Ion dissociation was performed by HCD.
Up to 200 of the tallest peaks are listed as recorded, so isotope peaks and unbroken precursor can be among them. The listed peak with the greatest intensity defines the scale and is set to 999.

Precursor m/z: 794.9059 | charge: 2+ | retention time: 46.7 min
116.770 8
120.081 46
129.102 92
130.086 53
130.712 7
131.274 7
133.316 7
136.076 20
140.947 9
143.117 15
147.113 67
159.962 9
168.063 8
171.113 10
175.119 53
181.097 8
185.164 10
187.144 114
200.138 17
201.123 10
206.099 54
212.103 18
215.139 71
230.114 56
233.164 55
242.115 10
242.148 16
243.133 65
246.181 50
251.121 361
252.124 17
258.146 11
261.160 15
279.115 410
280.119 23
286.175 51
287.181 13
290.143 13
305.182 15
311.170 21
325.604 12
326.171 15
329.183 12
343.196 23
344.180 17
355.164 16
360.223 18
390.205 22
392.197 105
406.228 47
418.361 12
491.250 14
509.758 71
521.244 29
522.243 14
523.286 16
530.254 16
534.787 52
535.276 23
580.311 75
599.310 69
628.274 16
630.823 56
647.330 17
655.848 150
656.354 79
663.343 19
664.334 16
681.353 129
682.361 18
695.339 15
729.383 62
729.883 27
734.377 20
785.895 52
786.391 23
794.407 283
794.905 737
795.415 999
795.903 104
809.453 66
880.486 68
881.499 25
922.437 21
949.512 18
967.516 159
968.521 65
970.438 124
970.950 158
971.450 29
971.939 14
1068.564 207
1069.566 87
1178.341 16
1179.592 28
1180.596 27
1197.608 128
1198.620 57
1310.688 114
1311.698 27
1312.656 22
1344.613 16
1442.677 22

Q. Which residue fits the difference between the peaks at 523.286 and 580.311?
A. A difference of 57.025 is observed; it matches glycine (G), residue mass 57.021.

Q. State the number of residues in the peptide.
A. A total of 14 residues.

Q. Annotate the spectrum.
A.
y1 +K: 147.113
y2 +V: 246.181
y3 +N: 360.223
y4 +Y: 523.286
y5 +G: 580.311
y6 +T: 681.353
y7 +K: 809.453
y8 +A: 880.486
y9 +S: 967.516
y10 +T: 1068.564
y10²⁺: 534.787
y11 +E: 1197.608
y11²⁺: 599.310
y12 +I: 1310.688
y12²⁺: 655.848
y13²⁺ +F: 729.383
b2 +MF: 279.115
b3 +I: 392.197
b4 +E: 521.244
y1-H2O: 129.102
y1-NH3: 130.086
y3-NH3: 343.196
y6-H2O: 663.343
y6-NH3: 664.334
y9-H2O: 949.512
y11-H2O: 1179.592
y12-NH3²⁺: 647.330
a2: 251.121
precursor-H2O²⁺: 785.895
precursor²⁺: 794.905
int(AK): 200.138
int(IE-CO): 215.139
int(FI-CO): 233.164
int(IE): 243.133
int(FI): 261.160
int(IET-H2O): 326.171
int(IET): 344.180
int(FIET): 491.250
imm F: 120.081
imm Y: 136.076
a2+i: 252.124
b2+i: 280.119
b4+i: 522.243
y12²⁺+i: 656.354
y6+i: 682.361
y13²⁺+i: 729.883
precursor-H2O²⁺+i: 786.391
y9+i: 968.521
y10+i: 1069.566
y11-H2O+i: 1180.596
y11+i: 1198.620
y12+i: 1311.698

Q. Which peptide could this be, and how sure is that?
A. MFIETSAKTGYNVK
Chance of being right: 0.99
Alternatives: none close

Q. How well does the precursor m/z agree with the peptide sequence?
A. The error is +0.4 ppm, given a calculated m/z of 794.9056.

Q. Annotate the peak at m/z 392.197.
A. The annotation at m/z 392.197 is b3, which stands for the first 3 residues (MFI), charge 1+.

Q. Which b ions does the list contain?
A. b2, b3 and b4.

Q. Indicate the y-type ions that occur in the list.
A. y1, y2, y3, y4, y5, y6, y7, y8, y9, y10, y11, y12 and y13.